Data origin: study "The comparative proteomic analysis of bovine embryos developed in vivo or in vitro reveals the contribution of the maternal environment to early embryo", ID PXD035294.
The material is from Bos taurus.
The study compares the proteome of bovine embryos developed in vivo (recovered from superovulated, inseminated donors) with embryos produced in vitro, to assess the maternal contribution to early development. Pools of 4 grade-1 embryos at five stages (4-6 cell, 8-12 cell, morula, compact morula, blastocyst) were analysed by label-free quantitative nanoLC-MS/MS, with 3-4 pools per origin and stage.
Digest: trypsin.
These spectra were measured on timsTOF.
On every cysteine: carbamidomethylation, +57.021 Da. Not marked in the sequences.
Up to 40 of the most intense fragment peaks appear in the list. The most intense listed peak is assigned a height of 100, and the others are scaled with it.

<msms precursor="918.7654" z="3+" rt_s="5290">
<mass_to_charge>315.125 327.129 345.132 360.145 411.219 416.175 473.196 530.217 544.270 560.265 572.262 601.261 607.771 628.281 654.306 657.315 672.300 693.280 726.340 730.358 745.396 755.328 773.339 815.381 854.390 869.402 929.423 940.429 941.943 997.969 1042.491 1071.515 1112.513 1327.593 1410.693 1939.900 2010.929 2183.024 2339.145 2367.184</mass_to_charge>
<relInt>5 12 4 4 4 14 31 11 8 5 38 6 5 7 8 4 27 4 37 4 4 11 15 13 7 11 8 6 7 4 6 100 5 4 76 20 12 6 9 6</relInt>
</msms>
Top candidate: [+42.0106]-ASSGAGVTAAGSANEAPEIPDNVGDWLR
Posterior probability: 90%
PTMs: acetylation on the N-terminus; Explained intensity: 69%; Protein match: Mitochondrial import receptor subunit TOM6 homolog (TOMM6, Q56JY4); Taxon: Bos taurus
Peaks accounted for: {"315.125": "internal ANE", "327.129": "b4-18", "411.219": "internal APEI", "416.175": "b5", "473.196": "b6", "544.270": "a7", "572.262": "b7", "726.340": "b9-18", "745.396": "y6", "815.381": "b10", "854.390": "b11-18", "941.943": "y17^2+", "1071.515": "y9", "1410.693": "y12", "1939.900": "y18", "2010.929": "y19", "2183.024": "y21"}